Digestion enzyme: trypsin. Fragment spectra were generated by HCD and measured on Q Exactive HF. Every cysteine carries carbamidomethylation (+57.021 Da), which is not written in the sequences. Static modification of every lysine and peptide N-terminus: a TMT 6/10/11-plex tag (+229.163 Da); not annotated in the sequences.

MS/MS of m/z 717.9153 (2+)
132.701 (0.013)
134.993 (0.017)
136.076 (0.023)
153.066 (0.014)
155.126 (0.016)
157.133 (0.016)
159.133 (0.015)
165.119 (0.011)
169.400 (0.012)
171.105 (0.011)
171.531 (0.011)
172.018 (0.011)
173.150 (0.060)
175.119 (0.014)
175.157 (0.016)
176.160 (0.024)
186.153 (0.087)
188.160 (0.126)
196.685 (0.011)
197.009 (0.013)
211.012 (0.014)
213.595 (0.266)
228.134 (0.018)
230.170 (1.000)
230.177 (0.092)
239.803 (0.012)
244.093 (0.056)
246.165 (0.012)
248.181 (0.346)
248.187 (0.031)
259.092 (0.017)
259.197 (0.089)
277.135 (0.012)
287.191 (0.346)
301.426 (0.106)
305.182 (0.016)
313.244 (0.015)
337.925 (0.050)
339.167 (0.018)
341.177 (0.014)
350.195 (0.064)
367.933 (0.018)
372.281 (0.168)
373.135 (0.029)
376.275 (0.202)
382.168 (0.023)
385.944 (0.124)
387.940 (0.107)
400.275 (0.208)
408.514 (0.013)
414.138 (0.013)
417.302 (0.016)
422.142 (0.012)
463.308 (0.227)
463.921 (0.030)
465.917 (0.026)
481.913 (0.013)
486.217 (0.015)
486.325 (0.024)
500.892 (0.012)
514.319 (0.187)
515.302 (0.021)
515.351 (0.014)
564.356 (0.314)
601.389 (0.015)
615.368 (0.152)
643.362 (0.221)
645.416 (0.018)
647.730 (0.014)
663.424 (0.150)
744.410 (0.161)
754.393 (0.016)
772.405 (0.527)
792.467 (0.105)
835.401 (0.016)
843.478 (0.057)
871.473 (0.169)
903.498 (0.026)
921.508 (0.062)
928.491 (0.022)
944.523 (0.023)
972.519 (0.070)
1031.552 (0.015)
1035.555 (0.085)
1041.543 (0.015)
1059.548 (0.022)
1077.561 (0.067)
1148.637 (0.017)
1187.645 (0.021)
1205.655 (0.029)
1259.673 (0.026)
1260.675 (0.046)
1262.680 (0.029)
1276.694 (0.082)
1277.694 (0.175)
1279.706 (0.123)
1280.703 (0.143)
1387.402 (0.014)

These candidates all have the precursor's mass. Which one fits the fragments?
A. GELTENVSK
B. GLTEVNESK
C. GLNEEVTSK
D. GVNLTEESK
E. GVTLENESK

GLNEEVTSK, candidate C. For the b and y ions, the match counts are 6 for A, 9 for B, 16 for C, 7 for D and 7 for E.

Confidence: almost certain
Ions assigned: int(LN) = 228.134, cleaved tag = 230.170, int(NE) = 244.093, int(EE) = 259.092, a1 = 259.197, b1 = 287.191, a2 = 372.281, int(NEE) = 373.135, y1 = 376.275, b2 = 400.275, y2 = 463.308, int(LNEE) = 486.217, a3 = 486.325, b3 = 514.319, y3 = 564.356, a4 = 615.368, b4 = 643.362, y4-H2O = 645.416, y4 = 663.424, a5 = 744.410, b5-H2O = 754.393, b5 = 772.405, y5 = 792.467, a6 = 843.478, b6 = 871.473, y6-H2O = 903.498, y6 = 921.508, a7 = 944.523, b7 = 972.519, a8 = 1031.552, y7 = 1035.555, b8-H2O = 1041.543, b8 = 1059.548, y8 = 1148.637